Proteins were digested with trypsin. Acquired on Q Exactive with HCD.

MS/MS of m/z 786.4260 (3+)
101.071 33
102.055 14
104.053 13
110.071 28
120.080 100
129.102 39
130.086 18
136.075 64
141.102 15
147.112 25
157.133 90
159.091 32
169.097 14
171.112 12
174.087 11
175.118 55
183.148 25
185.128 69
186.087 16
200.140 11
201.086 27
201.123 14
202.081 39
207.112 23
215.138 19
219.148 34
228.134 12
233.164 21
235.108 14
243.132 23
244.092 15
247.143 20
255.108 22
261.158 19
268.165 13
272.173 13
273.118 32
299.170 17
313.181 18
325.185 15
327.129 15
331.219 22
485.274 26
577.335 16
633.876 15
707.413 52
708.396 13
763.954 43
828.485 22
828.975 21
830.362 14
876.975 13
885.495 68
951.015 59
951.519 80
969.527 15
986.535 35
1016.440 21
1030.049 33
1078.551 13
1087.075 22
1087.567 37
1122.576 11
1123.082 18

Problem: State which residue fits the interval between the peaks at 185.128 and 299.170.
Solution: Here the gap is 114.042, a match for asparagine (N) with its residue mass of 114.043.

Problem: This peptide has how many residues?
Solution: The peptide is 21 residues long.

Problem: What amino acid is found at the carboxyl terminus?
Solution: Arginine (R)

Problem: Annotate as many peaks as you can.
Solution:
ion	m/z
y(1)+ +R	175.118
y(2)+ +R	331.219
y(8)++	485.274
y(10)++ +LA	577.335
y(11)++ +L	633.876
y(12)++ +F	707.413
y(13)++ +I	763.954
y(15)++ +NE	885.495
y(16)++ +M	951.015
y(17)++ +A	986.535
y(18)++ +S	1030.049
y(19)++ +N	1087.075
b(2)+ +LA	185.128
b(3)+ +N	299.170
y(15)-NH3++	876.975
y(19)-NH3++	1078.551
a(2)+	157.133
int. AP-CO	141.102
int. AP	169.097
int. NS-CO	174.087
int. AN	186.087
int. NS	202.081
int. TL	215.138
int. IF-CO	233.164
int. EI	243.132
int. NE	244.092
int. ANS-H2O	255.108
int. IF	261.158
int. ANS	273.118
imm. E	102.055
imm. M	104.053
imm. F	120.080
y(16)++ iso1	951.519

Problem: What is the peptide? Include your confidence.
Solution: LANSAMNEIFLLAPTTLPERR (very high, 99%)

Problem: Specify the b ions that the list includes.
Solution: b2 and b3.

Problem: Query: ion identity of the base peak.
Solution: m/z 120.080 is imm. F: the immonium ion of phenylalanine.

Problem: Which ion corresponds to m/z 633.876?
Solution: m/z: 633.876 | Ion: y(11)++ | Description: the last 11 residues (LLAPTTLPERR), charge 2+